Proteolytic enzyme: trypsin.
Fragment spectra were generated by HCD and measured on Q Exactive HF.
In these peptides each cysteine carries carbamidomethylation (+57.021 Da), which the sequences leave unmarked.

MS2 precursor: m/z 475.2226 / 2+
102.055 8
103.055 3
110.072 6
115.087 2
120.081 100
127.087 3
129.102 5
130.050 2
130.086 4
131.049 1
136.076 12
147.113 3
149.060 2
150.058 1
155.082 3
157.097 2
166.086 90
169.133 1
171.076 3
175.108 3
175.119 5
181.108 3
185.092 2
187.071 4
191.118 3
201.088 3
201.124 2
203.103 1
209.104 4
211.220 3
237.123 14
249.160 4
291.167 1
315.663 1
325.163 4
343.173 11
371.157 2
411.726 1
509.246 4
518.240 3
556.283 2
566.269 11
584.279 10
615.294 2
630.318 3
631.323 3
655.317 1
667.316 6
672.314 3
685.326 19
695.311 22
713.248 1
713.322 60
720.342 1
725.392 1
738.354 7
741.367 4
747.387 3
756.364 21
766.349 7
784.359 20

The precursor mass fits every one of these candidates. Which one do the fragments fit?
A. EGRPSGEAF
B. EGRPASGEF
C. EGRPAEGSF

Best fit: A
Matches among the b and y ions: 7 for A, 5 for B and 4 for C.

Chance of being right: 0.99
Annotation: 166.09 y1 | 237.12 y2 | 187.07 b2 | 343.17 b3 | 584.28 b6 | 713.32 b7 | 784.36 b8 | 325.16 b3-H2O | 509.25 b5-H2O | 566.27 b6-H2O | 695.31 b7-H2O | 766.35 b8-H2O | 102.06 a1 | 556.28 a6 | 685.33 a7 | 756.36 a8 | 157.10 int PS-CO | 185.09 int PS | 201.09 int EA | 371.16 int PSGE | 120.08 immonium F